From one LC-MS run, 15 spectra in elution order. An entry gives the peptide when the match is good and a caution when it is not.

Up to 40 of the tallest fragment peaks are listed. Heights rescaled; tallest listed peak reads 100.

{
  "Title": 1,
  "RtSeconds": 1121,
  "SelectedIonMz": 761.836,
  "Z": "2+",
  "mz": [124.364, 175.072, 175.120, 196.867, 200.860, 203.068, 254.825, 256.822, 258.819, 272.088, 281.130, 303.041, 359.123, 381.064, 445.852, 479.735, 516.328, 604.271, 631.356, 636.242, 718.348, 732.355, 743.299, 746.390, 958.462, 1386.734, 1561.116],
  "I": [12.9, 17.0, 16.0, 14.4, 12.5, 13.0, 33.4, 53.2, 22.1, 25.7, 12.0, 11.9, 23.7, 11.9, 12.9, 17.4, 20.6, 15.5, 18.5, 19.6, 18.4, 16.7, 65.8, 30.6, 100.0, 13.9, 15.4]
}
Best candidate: unassigned

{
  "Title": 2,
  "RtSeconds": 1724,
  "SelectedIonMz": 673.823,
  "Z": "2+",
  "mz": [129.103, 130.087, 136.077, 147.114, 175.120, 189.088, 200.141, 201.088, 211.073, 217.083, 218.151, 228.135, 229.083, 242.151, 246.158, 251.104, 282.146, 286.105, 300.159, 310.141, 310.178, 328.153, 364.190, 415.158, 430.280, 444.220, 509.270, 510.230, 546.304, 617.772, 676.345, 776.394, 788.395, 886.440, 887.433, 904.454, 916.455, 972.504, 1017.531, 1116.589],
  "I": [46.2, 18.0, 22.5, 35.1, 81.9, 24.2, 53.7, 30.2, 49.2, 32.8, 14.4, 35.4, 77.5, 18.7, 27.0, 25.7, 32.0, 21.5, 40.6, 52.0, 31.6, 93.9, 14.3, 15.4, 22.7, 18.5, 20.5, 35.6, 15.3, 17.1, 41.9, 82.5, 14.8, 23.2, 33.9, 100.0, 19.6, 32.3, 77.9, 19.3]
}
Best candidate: SESAPLQQEETK
Reliability: weak
Peak identities: 129.10: y1-H2O, 147.11: y1, 217.08: b2, 972.50: y8, 189.09: a2, 286.11: b3-H2O, 130.09: y1-NH3

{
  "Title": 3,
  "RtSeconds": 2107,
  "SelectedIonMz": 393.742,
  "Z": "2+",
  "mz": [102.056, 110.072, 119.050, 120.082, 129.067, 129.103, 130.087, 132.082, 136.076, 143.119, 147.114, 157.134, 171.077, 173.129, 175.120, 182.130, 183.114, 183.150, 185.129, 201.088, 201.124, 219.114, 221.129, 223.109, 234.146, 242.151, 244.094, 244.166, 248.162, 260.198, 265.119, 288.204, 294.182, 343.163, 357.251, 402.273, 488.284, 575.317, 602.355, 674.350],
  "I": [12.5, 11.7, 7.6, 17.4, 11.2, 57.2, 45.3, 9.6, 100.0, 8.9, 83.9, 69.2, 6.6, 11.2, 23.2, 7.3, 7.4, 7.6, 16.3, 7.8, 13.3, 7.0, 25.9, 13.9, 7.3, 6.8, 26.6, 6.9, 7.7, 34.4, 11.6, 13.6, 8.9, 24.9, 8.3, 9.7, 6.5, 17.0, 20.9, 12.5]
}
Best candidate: unassigned

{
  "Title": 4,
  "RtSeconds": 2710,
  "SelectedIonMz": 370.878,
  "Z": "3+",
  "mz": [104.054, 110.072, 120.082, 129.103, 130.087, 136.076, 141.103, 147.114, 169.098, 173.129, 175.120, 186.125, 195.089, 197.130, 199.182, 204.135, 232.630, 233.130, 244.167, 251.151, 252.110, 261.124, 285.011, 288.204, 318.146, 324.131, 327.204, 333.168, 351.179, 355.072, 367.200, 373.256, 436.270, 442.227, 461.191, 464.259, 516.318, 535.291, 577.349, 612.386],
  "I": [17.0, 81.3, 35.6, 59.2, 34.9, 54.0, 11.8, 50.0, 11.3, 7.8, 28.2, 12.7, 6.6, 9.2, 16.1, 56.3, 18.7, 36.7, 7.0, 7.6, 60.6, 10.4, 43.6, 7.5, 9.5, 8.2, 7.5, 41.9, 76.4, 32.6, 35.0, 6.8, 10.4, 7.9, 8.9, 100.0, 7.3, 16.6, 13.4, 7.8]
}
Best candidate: unassigned

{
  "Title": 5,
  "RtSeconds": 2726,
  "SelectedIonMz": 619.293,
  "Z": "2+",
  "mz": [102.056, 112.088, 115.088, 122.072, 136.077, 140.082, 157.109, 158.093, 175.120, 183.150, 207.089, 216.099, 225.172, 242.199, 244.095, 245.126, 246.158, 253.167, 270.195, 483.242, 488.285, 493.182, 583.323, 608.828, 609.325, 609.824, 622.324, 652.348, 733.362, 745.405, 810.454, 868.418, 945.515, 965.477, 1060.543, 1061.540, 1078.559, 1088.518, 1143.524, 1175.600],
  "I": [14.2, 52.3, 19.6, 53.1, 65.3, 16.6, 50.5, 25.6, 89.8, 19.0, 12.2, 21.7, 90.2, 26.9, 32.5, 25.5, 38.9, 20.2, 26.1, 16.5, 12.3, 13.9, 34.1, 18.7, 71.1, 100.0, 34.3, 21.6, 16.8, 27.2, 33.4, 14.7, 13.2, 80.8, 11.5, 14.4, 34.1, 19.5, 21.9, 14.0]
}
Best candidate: unidentified

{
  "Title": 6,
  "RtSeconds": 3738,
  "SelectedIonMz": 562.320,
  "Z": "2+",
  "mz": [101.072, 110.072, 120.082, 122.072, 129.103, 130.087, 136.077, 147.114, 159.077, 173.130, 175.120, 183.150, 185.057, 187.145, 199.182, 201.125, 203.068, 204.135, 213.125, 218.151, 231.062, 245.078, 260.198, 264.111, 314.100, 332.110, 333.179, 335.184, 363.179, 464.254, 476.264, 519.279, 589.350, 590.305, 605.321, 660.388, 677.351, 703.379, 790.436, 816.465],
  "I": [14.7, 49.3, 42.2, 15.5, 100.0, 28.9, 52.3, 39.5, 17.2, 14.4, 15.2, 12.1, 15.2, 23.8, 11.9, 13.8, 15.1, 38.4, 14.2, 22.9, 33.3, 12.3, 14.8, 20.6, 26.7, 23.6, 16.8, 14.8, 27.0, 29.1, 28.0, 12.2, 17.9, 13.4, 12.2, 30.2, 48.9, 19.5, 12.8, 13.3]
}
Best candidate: unknown

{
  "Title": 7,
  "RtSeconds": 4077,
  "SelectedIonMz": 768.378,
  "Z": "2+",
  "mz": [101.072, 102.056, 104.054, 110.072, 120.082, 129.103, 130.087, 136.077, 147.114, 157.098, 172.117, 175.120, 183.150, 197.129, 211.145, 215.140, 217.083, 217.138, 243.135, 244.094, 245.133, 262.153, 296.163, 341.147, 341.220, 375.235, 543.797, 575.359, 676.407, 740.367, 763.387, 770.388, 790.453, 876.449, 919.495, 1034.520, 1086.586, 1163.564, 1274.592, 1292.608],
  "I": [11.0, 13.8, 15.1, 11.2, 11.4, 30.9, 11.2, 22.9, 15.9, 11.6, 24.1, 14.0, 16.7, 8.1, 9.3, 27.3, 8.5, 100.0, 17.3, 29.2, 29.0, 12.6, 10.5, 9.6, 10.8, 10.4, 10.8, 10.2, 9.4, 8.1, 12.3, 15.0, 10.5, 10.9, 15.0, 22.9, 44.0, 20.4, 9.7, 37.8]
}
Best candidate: none found

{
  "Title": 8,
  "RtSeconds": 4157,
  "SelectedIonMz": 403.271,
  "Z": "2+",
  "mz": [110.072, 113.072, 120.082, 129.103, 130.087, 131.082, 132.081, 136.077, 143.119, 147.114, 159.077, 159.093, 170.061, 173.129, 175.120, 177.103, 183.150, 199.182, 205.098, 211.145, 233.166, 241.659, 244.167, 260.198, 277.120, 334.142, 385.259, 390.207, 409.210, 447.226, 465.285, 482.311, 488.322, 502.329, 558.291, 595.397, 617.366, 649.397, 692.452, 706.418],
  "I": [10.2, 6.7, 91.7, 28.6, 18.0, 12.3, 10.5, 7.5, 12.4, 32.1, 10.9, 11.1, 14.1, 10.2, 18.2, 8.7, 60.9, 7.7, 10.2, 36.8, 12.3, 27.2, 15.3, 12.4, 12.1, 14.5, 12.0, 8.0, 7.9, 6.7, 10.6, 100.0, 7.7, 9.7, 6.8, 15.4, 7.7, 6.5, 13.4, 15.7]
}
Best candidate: LPIPPIR
Reliability: strong
Mods: none
Molecular formula: C39H68N10O8
Bonds covered: 5 of 6
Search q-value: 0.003
Source protein: Phospholipase (PLD1, A0A1D8PF62)
Peak identities: 482.31: y4, 183.15: a2, 211.15: b2, 241.66: y4++, 175.12: y1, 595.40: y5, 692.45: y6, 385.26: y3, 465.29: y4-NH3

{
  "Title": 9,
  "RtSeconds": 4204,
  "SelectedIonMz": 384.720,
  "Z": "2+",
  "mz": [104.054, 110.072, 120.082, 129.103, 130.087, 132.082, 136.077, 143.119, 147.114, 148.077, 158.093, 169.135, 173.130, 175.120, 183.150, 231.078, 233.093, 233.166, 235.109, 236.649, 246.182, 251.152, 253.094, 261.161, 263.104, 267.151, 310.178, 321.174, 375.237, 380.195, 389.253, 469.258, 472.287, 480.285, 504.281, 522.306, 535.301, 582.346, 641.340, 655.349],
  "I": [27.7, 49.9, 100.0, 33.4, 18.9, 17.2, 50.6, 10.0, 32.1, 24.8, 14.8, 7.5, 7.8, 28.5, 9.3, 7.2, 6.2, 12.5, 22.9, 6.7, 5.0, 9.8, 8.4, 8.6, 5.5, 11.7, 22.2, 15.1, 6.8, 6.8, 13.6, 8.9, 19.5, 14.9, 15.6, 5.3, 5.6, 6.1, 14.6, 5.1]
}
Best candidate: no peptide assigned

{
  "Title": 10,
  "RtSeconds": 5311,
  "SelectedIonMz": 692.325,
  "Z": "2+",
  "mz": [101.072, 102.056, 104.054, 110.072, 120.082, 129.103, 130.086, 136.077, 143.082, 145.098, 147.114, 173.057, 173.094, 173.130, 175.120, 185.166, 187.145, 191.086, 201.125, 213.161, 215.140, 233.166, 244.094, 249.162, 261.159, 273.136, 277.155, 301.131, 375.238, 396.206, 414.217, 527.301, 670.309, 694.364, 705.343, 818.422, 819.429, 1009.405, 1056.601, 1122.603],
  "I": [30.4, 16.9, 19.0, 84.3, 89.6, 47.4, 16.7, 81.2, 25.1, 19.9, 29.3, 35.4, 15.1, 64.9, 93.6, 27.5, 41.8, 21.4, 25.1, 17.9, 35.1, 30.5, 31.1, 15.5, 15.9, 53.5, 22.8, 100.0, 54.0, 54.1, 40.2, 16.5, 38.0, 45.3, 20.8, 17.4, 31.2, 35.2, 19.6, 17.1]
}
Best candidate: not identified

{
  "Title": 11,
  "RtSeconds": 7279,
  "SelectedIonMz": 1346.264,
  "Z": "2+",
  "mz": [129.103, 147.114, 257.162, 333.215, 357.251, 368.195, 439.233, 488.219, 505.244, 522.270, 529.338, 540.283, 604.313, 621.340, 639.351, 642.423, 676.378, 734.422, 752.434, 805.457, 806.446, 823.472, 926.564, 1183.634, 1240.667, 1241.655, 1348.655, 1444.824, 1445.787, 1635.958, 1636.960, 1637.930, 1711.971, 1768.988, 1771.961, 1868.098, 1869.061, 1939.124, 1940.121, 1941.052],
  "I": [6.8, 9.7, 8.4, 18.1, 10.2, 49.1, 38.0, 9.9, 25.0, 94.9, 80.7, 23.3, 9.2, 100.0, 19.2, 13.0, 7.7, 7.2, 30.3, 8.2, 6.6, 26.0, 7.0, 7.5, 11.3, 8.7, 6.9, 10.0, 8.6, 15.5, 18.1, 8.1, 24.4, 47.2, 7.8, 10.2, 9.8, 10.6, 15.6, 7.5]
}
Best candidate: no reliable match

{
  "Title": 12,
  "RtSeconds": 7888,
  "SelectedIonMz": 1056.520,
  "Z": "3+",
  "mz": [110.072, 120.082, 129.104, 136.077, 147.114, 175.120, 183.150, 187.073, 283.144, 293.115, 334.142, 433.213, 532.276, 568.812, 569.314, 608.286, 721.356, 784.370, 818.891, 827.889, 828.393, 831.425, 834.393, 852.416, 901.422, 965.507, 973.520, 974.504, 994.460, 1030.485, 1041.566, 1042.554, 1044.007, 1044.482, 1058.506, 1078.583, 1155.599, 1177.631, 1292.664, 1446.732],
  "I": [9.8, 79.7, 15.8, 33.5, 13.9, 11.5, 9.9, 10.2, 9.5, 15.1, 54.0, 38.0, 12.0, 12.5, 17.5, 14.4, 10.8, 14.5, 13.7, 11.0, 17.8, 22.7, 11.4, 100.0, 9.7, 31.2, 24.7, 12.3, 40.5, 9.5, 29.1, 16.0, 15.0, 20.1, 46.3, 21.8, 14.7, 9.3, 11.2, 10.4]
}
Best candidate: unidentified

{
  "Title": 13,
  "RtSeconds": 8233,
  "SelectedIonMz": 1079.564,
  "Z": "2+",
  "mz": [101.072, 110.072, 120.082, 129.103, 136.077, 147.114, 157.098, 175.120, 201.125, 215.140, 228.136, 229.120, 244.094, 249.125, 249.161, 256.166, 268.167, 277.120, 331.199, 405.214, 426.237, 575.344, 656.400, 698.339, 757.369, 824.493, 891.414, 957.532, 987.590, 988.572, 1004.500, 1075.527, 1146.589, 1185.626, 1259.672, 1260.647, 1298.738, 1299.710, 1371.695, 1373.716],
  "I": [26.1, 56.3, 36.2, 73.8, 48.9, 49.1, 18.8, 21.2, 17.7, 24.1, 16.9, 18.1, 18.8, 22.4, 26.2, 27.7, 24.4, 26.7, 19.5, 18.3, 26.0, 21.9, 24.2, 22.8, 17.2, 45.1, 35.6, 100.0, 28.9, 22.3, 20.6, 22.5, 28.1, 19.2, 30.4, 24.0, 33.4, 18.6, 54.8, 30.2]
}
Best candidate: unknown

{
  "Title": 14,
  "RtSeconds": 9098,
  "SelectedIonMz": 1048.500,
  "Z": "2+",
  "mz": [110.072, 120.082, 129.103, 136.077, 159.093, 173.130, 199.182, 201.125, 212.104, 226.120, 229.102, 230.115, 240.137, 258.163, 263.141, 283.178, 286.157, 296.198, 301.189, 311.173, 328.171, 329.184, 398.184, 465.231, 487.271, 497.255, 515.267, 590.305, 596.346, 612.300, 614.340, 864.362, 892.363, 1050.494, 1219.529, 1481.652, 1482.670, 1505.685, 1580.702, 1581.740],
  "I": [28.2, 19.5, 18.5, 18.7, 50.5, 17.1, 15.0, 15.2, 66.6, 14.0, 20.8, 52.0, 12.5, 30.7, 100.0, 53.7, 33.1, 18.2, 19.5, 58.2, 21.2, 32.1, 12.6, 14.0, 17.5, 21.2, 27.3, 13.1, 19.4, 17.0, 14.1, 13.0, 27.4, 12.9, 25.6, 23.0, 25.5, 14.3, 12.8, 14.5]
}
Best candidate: none found

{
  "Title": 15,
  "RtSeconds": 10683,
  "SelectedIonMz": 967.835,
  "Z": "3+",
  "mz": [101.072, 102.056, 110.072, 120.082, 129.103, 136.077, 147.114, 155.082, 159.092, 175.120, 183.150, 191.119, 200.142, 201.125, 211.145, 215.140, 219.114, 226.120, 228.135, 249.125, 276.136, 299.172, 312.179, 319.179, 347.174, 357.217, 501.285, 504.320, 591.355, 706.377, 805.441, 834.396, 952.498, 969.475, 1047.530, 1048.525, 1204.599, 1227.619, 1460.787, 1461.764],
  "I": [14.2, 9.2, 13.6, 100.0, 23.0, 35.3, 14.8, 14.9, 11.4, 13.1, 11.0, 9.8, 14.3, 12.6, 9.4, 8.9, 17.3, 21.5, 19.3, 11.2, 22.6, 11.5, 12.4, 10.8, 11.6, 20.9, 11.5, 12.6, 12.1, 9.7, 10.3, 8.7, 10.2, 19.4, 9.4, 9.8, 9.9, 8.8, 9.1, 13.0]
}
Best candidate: no reliable match

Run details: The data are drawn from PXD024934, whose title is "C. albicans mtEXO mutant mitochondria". The analysed material came from Candida albicans. Sample details: material: isolated mitochondria; extract: FASP trypsin digest. The digestion used trypsin. Instrument = LTQ Orbitrap Elite; fragmentation = HCD.